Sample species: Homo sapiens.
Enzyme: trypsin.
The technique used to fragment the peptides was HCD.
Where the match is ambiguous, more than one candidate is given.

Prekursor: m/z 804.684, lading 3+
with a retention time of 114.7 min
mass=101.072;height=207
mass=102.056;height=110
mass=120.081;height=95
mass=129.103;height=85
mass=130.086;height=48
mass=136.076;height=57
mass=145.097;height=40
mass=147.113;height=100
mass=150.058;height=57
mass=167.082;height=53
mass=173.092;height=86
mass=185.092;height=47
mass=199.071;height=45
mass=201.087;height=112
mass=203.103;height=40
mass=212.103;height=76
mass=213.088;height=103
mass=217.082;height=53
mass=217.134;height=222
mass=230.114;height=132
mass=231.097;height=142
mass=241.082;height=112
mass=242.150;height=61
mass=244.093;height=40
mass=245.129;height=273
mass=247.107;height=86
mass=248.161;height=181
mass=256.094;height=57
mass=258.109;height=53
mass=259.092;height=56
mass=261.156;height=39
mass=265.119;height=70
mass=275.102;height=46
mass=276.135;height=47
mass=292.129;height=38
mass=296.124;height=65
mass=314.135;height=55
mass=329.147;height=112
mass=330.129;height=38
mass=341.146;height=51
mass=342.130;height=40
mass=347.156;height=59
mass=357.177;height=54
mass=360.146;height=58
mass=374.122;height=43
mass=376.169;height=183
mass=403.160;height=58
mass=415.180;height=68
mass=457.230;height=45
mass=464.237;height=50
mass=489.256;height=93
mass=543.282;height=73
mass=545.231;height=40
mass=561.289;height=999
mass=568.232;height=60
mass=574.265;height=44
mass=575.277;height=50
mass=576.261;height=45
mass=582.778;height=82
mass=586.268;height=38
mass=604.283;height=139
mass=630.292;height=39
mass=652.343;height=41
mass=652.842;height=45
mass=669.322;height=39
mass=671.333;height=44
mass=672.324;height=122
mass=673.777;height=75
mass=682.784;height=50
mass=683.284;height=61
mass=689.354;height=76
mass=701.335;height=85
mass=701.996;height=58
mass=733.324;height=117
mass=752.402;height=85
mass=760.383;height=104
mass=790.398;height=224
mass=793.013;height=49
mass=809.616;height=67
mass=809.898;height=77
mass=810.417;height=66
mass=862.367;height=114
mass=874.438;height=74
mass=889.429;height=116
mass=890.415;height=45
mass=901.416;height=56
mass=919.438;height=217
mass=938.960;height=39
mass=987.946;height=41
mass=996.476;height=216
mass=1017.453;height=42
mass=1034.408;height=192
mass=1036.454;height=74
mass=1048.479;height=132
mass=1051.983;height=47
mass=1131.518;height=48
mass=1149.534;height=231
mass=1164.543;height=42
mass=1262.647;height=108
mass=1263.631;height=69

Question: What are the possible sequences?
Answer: PFMLDEEGDTQTEETQPSETK (0.99)

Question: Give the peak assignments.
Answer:
561.29  y5
245.13  b2
1149.53  y10
790.40  y7
217.13  a2
919.44  y8
101.07  immonium Q
1034.41  b9
376.17  b3
248.16  y2
231.10  int(TE)
604.28  b5
230.11  int(TQ)
1048.48  y9
672.32  y6-NH3
733.32  b6
862.37  b7
241.08  int(EE-H2O)
102.06  immonium E
213.09  int(TE-H2O)
147.11  y1
120.08  immonium F
489.26  b4
129.10  y1-H2O
212.10  int(TQ-H2O)
689.35  y6
543.28  y5-H2O
296.12  int(PSE-H2O)
259.09  int(EE)
314.14  int(PSE)
217.08  int(DT)
167.08  int(PS-H2O)
464.24  y4
130.09  y1-NH3
1131.52  y10-H2O
185.09  int(PS)
199.07  int(DT-H2O)
671.33  y6-H2O
374.12  int(DEE)
203.10  int(TE-CO)
630.29  y11-H2O 2+
586.27  b5-H2O

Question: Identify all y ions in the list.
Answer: y1, y2, y4, y5, y6, y7, y8, y9 and y10.